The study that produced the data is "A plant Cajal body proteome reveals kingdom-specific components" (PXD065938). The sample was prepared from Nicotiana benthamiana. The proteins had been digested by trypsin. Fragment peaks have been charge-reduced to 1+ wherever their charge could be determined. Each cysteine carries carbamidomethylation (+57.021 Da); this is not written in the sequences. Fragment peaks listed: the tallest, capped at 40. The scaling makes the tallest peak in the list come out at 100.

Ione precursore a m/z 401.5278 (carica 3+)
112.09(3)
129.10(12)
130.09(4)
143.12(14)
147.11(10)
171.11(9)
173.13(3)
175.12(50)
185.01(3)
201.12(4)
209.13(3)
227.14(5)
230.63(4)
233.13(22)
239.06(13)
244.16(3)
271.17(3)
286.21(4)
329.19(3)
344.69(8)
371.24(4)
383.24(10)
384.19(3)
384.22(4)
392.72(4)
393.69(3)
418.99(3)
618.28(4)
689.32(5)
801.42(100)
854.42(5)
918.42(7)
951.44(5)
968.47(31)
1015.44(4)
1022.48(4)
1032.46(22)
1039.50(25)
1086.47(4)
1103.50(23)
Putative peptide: VANGGM(ox)GDRPGR (prob. 90%)
Chemical formula: C46H79N19O17S
Theoretical neutral mass: 1201.5622 Da
Cleavages seen: 5 of 11
Precursor neutral mass: 1201.562 Da
Stretches of unproven order: G4-R9, P10-G11
Assignments:
| m/z | ion |
|---|---|
| 112.09 | imm(R-NH3) |
| 143.12 | a2 |
| 171.11 | b2 |
| 175.12 | y1 |
| 329.19 | y3 |
| 393.69 | y7-H2O++ |
| 854.42 | y9-CH4SO |
| 918.42 | y9 |
| 968.47 | y10-CH4SO |
| 1015.44 | y10-NH3 |
| 1032.46 | y10 |
| 1039.50 | y11-CH4SO |
| 1086.47 | y11-NH3 |
| 1103.50 | y11 |